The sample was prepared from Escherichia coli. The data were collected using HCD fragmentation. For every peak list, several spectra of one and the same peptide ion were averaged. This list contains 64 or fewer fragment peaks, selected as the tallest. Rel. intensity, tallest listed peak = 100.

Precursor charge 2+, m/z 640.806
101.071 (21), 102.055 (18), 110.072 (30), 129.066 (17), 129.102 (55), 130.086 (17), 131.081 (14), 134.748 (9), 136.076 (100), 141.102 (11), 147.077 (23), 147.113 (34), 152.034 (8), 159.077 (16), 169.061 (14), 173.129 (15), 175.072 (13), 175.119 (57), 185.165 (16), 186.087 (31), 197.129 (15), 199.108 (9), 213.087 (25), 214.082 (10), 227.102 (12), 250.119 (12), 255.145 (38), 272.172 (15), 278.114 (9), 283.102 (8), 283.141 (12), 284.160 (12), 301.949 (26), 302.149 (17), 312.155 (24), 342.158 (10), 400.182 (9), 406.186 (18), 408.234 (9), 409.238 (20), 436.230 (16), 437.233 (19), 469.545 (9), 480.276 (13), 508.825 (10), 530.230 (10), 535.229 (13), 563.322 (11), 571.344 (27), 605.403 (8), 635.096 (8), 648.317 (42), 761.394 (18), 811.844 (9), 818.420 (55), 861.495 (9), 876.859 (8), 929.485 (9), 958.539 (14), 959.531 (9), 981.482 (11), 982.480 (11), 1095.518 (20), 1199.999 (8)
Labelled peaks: 175.119 (y1 +R), 406.186 (y3 +AC[+57.0215]), 535.229 (y4 +E), 648.317 (y5 +I), 761.394 (y6 +I), 818.420 (y7 +G), 981.482 (y8 +Y), 1095.518 (y9 +N), 186.087 (b2 +GQ), 169.061 (b2-NH3), 283.102 (b3-NH3), 101.071 (imm Q), 102.055 (imm E), 136.076 (imm Y), 982.480 (y8 M+1)
Putative peptide: GQNYGIIEAC[+57.0215]R
Estimated confidence: almost certain
Mods: carbamidomethylation on C10 | Chemical formula: C53H85N17O18S | Intensity explained: 36% | Bond coverage: 8 of 10 | Source protein: Chitooligosaccharide deacetylase ChbG (chbG, P37794) | Residues: 17-27 | Residues the ladder does not order: G1-Q2, A9-C10